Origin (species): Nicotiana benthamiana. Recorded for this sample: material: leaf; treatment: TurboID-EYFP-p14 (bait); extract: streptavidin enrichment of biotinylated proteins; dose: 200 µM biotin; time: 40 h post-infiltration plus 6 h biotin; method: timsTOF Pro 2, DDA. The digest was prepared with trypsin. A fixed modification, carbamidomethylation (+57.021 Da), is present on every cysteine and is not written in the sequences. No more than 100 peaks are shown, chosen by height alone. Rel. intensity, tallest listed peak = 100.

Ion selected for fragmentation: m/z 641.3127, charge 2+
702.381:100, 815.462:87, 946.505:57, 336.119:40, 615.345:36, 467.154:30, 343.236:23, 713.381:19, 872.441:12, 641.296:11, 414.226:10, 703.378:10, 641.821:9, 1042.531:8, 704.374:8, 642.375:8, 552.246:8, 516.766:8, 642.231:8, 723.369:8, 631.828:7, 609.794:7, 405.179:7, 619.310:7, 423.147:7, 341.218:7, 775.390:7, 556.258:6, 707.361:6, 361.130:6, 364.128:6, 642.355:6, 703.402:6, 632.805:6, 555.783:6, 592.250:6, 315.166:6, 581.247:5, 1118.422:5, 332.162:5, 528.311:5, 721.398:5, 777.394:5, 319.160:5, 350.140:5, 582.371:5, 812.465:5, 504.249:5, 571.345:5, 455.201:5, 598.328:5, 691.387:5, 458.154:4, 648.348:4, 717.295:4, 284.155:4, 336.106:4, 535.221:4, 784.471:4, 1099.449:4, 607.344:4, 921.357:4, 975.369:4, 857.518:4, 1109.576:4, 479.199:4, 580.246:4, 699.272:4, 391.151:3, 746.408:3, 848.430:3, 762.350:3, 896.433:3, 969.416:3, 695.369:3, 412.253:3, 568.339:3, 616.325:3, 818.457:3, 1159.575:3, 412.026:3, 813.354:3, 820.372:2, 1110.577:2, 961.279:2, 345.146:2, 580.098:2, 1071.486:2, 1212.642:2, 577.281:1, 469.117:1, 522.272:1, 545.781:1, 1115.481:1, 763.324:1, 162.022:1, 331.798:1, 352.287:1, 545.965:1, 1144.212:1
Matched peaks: 343.236 = y3+, 528.311 = y5+, 615.345 = y6+, 702.381 = y7+, 815.462 = y8+, 946.505 = y9+, 1109.576 = y10+, 336.119 = b3+, 467.154 = b4+, 580.246 = b5+, 598.328 = y6-NH3+, 552.246 = a5+, 632.805 = prec-NH3++, 332.162 = int(MIS), 703.378 = y7+ isotope, 1110.577 = y10+ isotope
Suggested sequence: DGYMISSGQPVK (secure, 99%)
Modified residues: none
Calculated monoisotopic mass: 1280.6071 Da
Precursor error: +2.9 ppm
Cleavages seen: 7 of 11
Neutral mass: 1280.611 Da
Order not fixed by the main ion series: D1-G2, G8-Q9, P10-K12